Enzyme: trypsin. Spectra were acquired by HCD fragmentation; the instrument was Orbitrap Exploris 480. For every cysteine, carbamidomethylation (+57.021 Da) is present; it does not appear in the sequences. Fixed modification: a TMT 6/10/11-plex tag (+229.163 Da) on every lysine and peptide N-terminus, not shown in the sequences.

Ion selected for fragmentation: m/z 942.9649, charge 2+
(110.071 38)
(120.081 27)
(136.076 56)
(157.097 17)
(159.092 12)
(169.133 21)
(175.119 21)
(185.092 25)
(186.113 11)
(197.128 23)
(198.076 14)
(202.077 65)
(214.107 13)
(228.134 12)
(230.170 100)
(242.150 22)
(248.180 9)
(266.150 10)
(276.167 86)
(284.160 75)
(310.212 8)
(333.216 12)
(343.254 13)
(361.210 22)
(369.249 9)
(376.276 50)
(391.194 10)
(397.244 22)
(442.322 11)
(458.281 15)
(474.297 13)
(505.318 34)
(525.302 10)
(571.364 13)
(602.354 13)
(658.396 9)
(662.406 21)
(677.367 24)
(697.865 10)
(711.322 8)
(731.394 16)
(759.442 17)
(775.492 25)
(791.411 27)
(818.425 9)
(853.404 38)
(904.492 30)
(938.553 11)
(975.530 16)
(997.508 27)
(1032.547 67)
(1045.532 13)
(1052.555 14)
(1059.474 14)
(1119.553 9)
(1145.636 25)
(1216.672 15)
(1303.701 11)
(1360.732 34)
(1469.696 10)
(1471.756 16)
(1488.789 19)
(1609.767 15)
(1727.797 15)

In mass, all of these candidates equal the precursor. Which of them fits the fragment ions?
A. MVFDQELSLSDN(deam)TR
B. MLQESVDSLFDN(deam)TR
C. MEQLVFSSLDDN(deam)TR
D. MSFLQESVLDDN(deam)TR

B fits best.

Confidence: 0.99
Interpreted peaks: intact tag 230.170 | y2 276.167 | y7 853.404 | immonium F 120.081 | b1 361.210 | y1 175.119 | b4 731.394 | b12 1609.767 | b3 602.354 | b2 474.297 | a1 333.216 | y3 391.194 | b8 1119.553 | b5 818.425